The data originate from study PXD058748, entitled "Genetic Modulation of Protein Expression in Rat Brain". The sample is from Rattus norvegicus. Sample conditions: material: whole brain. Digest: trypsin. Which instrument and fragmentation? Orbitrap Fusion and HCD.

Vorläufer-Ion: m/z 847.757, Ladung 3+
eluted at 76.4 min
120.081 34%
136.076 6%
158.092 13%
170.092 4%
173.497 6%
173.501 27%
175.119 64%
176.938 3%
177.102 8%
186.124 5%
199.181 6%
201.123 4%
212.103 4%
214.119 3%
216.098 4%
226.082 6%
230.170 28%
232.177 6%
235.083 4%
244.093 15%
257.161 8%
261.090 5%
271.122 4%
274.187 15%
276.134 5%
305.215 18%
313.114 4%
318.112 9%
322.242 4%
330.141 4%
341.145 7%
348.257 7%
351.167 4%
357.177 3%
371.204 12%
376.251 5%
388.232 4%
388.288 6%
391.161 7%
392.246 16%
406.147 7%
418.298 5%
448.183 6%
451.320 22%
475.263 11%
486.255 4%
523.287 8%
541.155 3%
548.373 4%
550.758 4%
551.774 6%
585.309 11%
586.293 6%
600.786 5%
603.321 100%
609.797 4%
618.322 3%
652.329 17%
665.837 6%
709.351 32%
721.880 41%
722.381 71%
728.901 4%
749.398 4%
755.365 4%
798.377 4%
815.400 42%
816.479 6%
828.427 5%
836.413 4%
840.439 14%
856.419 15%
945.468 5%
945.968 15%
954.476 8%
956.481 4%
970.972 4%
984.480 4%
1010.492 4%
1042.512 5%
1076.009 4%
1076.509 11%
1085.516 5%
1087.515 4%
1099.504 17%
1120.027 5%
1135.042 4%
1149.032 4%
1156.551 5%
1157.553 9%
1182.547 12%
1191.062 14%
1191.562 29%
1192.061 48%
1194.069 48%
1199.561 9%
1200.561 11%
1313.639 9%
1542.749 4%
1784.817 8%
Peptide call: [+304.2071]-SMEGFQDLLNMRPDQSNVR
Confidence: 0.99
Mods: a TMTpro tag on the N-terminus
Theoretical neutral mass: 2540.2436 Da
Share of listed intensity explained: 59%
Protein: RCG27287, isoform CRA_a (Slc12a6, A6HP46)
Peak identities: imm F 120.081; y1-NH3 158.092; y1 175.119; internal-NV-CO 186.124; internal-NV 214.119; internal-QS 216.098; internal-QD 244.093; y2-NH3 257.161; internal-ME 261.090; y2 274.187; internal-FQ 276.134; tag ion 305.215; internal-MEG 318.112; internal-QSN 330.141; internal-PDQ 341.145; y6-NH3^2 351.167; internal-QDL 357.177; y3-NH3 371.204; y3 388.232; internal-FQD 391.161; b1 392.246; internal-GFQD 448.183; y4 475.263; y8^2 486.255; b2 523.287; y9^2 551.774; y5-H2O 585.309; y5-NH3 586.293; y5 603.321; b3 652.329; b4 709.351; y12^2 721.880; y12^2 iso1 722.381; y7-NH3 798.377; y7 815.400; a5 828.427; b5 856.419; y16^2 945.468; y8-NH3 954.476; a6 956.481; b6 984.480; y9-NH3 1085.516; b7 1099.504; y10-NH3 1199.561; y10-NH3 iso1 1200.561